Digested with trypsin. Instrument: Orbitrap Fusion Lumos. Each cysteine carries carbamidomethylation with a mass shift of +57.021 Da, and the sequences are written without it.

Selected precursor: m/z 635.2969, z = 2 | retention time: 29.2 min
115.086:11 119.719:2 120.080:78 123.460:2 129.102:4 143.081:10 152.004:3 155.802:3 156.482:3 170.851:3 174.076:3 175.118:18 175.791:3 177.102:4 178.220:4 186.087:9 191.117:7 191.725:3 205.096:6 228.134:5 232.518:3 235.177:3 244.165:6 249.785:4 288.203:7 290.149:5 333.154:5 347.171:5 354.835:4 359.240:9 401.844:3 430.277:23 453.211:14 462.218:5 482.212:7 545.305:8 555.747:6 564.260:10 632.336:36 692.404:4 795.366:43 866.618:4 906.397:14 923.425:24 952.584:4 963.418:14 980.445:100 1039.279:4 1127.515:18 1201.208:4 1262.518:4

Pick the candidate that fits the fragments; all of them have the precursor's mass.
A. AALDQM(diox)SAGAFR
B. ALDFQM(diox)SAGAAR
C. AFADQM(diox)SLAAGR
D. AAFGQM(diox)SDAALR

Option D. Totals of matched b and y ions: 4 for A, 1 for B, 3 for C and 15 for D.

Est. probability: 0.90
Matched peaks: {"980.45": "y9", "120.08": "F immonium", "795.37": "y7", "632.34": "y6", "923.43": "y8", "430.28": "y4", "175.12": "y1", "1127.52": "y10", "906.40": "y8-NH3", "453.21": "y8-H2O++", "963.42": "y9-NH3", "115.09": "a2", "564.26": "y10++", "143.08": "b2", "359.24": "y3", "186.09": "int(GQ)", "545.31": "y5", "288.20": "y2", "482.21": "y9-NH3++", "205.10": "int(FG)", "555.75": "y10-NH3++", "347.17": "b4", "333.15": "int(FGQ)", "462.22": "y8++", "290.15": "b3", "177.10": "int(FG-CO)"}